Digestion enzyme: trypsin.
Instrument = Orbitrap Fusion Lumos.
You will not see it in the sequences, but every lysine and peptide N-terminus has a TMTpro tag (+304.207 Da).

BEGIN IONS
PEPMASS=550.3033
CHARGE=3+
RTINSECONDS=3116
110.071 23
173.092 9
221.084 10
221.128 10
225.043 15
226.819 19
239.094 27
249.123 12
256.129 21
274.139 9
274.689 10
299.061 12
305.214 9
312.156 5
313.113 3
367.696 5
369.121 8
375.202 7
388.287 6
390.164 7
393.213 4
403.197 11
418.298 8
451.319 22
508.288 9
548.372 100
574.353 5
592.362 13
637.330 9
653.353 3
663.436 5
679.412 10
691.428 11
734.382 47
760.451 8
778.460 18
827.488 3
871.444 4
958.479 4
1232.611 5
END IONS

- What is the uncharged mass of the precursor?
  1647.888 Da, calculated as (m/z − 1.00728) × 3.

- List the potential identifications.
  1. LSSVSHPEYIGR, 0.99

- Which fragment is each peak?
  imm. H (110.071), int(SSV-H2O) (256.129), int(SSV) (274.139), intact tag (305.214), y6^2 (367.696), int(PEY) (390.164), b1 (418.298), y4 (508.288), b3-H2O (574.353), b3 (592.362), y5 (637.330), a4 (663.436), b4 (691.428), y6 (734.382), b5-H2O (760.451), b5 (778.460), y7 (871.444), y8 (958.479)

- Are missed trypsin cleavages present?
  Zero missed sites.

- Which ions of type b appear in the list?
  b1, b3, b4 and b5.

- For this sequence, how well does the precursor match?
  Error -1.5 ppm vs. calculated m/z 550.3041.